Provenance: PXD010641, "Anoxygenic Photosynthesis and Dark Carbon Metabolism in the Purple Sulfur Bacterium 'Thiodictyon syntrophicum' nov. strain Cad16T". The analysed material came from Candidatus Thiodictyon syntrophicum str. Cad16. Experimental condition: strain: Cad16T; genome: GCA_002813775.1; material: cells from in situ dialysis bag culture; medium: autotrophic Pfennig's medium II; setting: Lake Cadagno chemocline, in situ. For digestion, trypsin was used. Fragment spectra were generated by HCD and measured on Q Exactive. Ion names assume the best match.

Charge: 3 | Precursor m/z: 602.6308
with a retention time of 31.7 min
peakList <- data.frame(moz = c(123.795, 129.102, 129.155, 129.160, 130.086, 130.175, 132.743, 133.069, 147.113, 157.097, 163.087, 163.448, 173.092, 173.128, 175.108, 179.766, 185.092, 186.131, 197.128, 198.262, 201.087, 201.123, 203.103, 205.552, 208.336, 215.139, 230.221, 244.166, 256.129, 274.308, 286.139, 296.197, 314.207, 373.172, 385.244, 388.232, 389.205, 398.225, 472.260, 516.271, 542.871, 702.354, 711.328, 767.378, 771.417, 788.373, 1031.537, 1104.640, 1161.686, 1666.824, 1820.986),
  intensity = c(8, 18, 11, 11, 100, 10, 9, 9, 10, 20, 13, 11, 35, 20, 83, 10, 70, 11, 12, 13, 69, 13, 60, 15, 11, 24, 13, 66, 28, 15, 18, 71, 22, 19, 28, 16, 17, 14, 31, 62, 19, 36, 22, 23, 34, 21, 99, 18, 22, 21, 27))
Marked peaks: 147.11 = y1 +K | 244.17 = y2 +P | 472.26 = y4 +PM | 771.42 = y7 +GNK | 1031.54 = y9 +PY | 516.27 = y9++ | 702.35 = y13++ | 203.10 = b2 +TT | 129.10 = y1-H2O | 130.09 = y1-NH3 | 185.09 = b2-H2O | 256.13 = b3-H2O | 175.11 = a2 | 173.09 = int(TA) | 173.13 = int(SI-CO) | 201.09 = int(AE) | 201.12 = int(SI) | 373.17 = int(GSID)
Rank 1: TTAEGSIDPYGNKPMPK (very likely, 90%)
Modified residues: none
Molecular formula: C78H124N20O27S
Calculated monoisotopic mass: 1804.8665 Da
Precursor error: +2.2 ppm
Matched intensity: 59%
Bond coverage: 7 of 16
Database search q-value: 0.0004
Protein: Adenylyl-sulfate reductase subunit beta (THSYN_16395, A0A2K8U9W0)
Location: 112-128
Protein's organism: Candidatus Thiodictyon
Neutral mass: 1804.871 Da